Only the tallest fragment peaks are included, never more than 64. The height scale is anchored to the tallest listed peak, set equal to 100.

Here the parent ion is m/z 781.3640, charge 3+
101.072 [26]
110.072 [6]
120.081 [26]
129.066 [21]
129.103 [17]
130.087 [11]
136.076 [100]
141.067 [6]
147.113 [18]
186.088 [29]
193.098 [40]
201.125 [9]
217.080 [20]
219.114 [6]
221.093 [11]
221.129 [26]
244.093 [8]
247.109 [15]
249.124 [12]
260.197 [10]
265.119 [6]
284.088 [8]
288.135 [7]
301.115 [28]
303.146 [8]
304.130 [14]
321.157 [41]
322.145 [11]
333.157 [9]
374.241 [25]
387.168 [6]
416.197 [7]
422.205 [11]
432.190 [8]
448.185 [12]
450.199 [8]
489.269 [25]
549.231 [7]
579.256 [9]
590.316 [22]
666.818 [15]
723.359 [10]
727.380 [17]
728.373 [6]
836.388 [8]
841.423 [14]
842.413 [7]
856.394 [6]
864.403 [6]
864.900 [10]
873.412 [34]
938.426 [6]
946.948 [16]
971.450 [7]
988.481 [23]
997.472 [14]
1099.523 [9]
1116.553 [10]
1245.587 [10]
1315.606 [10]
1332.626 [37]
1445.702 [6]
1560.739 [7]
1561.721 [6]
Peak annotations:
101.072 a2
110.072 immonium H
120.081 immonium F
129.066 b2
136.076 immonium Y
186.088 b3
193.098 int(GY-CO)
201.125 int(IS)
217.080 int(SE)
221.093 int(GY)
221.129 int(TF-CO)
244.093 int(QD)
247.109 int(YT-H2O)
249.124 int(TF)
265.119 int(YT)
301.115 int(GQD)
304.130 int(GYT-H2O)
322.145 int(GYT)
333.157 int(FGQ)
422.205 a5
432.190 b5-H2O
448.185 int(FGQD)
450.199 b5
489.269 y4
579.256 b6-H2O
590.316 y5
666.818 y11^2
723.359 y12^2
727.380 y6
728.373 y6 isotope
836.388 y14-NH3^2
841.423 y7
842.413 y7 isotope
864.403 y15-H2O^2
864.900 y15-NH3^2
873.412 y15^2
938.426 y16-NH3^2
946.948 y16^2
971.450 y8-NH3
988.481 y8
997.472 y17^2
1099.523 y9-NH3
1116.553 y9
1245.587 y10
1315.606 y11-NH3
1332.626 y11
1445.702 y12
1560.739 y13
1561.721 y13 isotope
Peptide: GAGYTFGQDISEQFNHTNSLR - 0.99
Formula: C101H148N30O35
Calculated mass: 2341.0723 Da
Backbone bonds with an ion: 15 of 20
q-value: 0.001
Measured neutral mass: 2341.070 Da
Order taken from the database: G1-A2, G7-Q8, N18-R21

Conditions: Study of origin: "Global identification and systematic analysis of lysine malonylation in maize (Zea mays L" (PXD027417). This one is from Zea mays. The sample: strain: Qingnong-11; material: young leaves; time: four-leaf stage; setting: greenhouse, 25 °C; extract: anti-malonyllysine antibody enrichment of tryptic peptides. Proteolysis: trypsin. Fragmentation by HCD; spectra measured on Q Exactive Plus.